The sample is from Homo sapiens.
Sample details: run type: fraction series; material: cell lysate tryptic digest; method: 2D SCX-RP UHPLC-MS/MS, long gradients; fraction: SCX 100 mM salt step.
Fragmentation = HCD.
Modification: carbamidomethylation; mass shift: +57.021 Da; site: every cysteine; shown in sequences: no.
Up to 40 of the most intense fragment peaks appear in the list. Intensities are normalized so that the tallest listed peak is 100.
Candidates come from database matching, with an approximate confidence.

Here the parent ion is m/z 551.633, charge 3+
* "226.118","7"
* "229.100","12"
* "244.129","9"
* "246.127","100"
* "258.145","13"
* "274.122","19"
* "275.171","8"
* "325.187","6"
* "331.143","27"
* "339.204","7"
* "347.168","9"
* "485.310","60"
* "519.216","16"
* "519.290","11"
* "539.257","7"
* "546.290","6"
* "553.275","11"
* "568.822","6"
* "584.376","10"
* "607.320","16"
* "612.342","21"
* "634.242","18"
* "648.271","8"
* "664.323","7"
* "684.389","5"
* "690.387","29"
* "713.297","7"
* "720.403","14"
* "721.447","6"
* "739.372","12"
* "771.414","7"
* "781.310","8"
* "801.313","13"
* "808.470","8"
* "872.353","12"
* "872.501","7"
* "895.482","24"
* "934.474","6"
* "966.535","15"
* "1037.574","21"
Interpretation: CLGVSVAASSHVPIQK - 99%
Modified residues: only the fixed ones
Molecular formula: C71H121N21O22S
Bonds covered: 10 of 15
Order taken from the database: C1-L2, A8-S9, S10-H11, P13-I14, Q15-K16
Marked peaks:
* "226.118","7" [GVS-H2O internal]
* "229.100","12" [?]
* "244.129","9" [GVS internal]
* "246.127","100" [a2]
* "258.145","13" [y2-NH3]
* "274.122","19" [b2]
* "275.171","8" [y2]
* "325.187","6" [?]
* "331.143","27" [b3]
* "339.204","7" [PIQ internal]
* "347.168","9" [?]
* "485.310","60" [y4]
* "519.216","16" [?]
* "519.290","11" [y10 2+]
* "539.257","7" [?]
* "546.290","6" [?]
* "553.275","11" [?]
* "568.822","6" [y11 2+]
* "584.376","10" [y5]
* "607.320","16" [?]
* "612.342","21" [y12 2+]
* "634.242","18" [?]
* "648.271","8" [?]
* "664.323","7" [?]
* "684.389","5" [?]
* "690.387","29" [y14 2+]
* "713.297","7" [?]
* "720.403","14" [?]
* "721.447","6" [?]
* "739.372","12" [?]
* "771.414","7" [?]
* "781.310","8" [?]
* "801.313","13" [?]
* "808.470","8" [y7]
* "872.353","12" [?]
* "872.501","7" [?]
* "895.482","24" [?]
* "934.474","6" [?]
* "966.535","15" [y9]
* "1037.574","21" [y10]